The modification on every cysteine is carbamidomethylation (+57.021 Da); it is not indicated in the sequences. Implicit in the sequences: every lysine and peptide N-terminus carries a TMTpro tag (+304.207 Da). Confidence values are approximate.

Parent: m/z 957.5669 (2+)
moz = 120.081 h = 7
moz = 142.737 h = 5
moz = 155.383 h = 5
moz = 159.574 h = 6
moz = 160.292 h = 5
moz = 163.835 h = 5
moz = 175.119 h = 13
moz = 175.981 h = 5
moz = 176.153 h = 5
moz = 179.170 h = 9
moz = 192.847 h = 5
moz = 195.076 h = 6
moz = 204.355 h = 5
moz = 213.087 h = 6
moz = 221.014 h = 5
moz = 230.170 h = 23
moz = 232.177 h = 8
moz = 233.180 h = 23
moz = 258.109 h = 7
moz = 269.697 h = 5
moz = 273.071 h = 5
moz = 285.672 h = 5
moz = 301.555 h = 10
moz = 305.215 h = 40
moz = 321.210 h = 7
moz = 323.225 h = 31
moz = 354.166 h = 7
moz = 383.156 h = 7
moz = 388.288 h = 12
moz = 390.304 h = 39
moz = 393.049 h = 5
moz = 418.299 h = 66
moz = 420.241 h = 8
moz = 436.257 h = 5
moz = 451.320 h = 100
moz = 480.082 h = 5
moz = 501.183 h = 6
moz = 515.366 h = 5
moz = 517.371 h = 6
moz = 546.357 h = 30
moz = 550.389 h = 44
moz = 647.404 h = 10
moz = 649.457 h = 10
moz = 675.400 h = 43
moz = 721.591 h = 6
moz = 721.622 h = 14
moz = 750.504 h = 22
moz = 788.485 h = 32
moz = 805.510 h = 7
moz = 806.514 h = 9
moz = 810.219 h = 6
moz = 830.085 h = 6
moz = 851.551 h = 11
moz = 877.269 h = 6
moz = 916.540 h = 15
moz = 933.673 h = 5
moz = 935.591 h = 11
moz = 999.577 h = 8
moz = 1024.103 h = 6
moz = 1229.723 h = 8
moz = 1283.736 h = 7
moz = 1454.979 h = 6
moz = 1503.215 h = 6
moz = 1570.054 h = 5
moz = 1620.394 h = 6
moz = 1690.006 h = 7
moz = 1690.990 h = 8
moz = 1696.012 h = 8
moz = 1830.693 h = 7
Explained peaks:
  451.320 y1+
  550.389 y2+
  649.457 y3+
  750.504 y4+
  851.551 y5+
  418.299 b1+
  546.357 b2+
  675.400 b3+
  788.485 b4+
  916.540 b5+
  999.577 b6-CH4SO+
  390.304 a1+
  647.404 a3+
  258.109 int(QE)
  305.215 whole tag
Peptide call: IQELQM[+15.9949]TTVVK
How sure: 99%
Also possible: none close
PTMs: oxidation on M6 | Calculated mass: 1913.1153 Da | Precursor mass error: +2.1 ppm | Taxon: Rattus norvegicus

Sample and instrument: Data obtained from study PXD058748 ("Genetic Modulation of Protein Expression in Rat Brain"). Sample from Rattus norvegicus. Recorded for this sample: material: whole brain. Digestion protease: trypsin. The instrument in this experiment was Orbitrap Fusion; ions were fragmented by HCD.